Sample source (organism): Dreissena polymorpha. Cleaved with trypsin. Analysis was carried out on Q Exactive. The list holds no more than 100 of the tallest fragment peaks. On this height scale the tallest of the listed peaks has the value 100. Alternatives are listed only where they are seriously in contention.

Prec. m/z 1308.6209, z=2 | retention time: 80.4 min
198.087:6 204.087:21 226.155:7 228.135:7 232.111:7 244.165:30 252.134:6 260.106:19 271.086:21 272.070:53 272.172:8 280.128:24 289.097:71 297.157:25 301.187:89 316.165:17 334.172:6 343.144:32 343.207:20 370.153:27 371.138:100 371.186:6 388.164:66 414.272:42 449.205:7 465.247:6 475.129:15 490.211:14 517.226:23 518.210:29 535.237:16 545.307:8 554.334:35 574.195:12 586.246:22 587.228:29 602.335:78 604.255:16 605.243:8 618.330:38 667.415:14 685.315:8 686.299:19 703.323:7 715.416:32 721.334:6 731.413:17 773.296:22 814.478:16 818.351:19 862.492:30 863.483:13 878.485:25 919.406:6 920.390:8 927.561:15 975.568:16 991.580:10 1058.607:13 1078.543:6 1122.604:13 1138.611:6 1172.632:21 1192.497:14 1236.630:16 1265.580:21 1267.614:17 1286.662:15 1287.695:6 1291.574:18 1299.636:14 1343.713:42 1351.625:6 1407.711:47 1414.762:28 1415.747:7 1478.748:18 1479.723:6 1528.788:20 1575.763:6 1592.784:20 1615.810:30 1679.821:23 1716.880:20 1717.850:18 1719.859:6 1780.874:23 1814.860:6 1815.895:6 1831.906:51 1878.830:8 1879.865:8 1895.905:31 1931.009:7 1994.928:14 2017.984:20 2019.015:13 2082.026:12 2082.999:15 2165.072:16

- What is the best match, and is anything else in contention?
  - QC(+57.02)VFSVDTSNAGNNM(+15.99)LFIGMIGPK	98%

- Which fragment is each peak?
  {"226.155": "y2-H2O", "232.111": "int(C(+57.02)V-CO)", "244.165": "y2", "260.106": "int(C(+57.02)V)", "271.086": "b2-H2O", "272.070": "b2-NH3", "289.097": "b2", "301.187": "y3", "370.153": "b3-H2O", "371.138": "b3-NH3", "388.164": "b3", "414.272": "y4", "449.205": "int(FSVD)", "517.226": "b4-H2O", "518.210": "b4-NH3", "535.237": "b4", "545.307": "y5", "602.335": "y6", "604.255": "b5-H2O", "605.243": "b5-NH3", "703.323": "b6-H2O", "715.416": "y7", "721.334": "b6", "818.351": "b7-H2O", "862.492": "y8", "919.406": "b8-H2O", "920.390": "b8-NH3", "975.568": "y9", "1058.607": "y10-CH4SO", "1122.604": "y10", "1192.497": "b11-NH3", "1343.713": "y13-CH4SO", "1407.711": "y13", "1478.748": "y14", "1528.788": "y15-CH4SO", "1575.763": "y15-NH3", "1592.784": "y15", "1679.821": "y16", "1716.880": "y17-CH4SO", "1780.874": "y17", "1831.906": "y18-CH4SO", "1895.905": "y18", "2165.072": "y21-CH4SO"}

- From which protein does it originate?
  Uncharacterized protein (DPMN_118122, A0A9D4JN80), residues 3766 to 3789.

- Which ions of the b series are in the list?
  b2, b3, b4 and b6.

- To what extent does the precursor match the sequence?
  We calculate m/z 1308.6164, so the error is +3.5 ppm.